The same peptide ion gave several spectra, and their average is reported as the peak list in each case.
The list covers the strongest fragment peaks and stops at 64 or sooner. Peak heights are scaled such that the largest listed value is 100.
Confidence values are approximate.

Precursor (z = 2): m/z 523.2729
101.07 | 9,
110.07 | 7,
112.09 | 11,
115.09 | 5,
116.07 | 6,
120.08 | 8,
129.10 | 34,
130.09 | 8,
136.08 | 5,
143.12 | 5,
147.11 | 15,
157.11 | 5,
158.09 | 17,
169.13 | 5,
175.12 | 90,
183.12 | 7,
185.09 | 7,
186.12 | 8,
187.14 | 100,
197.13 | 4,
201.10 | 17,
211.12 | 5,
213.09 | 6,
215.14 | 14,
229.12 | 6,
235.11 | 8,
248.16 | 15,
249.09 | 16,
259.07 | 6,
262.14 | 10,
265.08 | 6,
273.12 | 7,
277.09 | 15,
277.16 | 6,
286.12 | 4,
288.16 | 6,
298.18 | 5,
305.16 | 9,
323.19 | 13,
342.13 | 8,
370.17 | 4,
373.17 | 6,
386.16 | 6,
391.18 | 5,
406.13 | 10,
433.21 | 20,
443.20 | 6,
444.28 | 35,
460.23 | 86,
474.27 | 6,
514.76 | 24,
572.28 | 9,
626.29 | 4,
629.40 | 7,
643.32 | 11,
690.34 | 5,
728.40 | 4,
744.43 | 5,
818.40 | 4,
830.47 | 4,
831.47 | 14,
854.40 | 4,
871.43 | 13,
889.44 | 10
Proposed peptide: RAQSEALDR (99%)
Modified residues: none; Molecular formula: C41H72N16O16; Cleavages seen: 6 of 8; Taxon: Escherichia coli; Stretches of unproven order: S4-E5, L7-D8
Fragment matches:
101.07 imm Q
112.09 imm R-17
157.11 y1-18
158.09 y1-17
175.12 y1
211.12 b2-17
273.12 y2-17
474.27 y4
514.76 prec-17(2+)
572.28 b5
626.29 b6-17
643.32 b6
690.34 y6
818.40 y7
854.40 b8-17
871.43 b8
889.44 y8

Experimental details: The specimen is from Escherichia coli. The peptide ions were fragmented by HCD.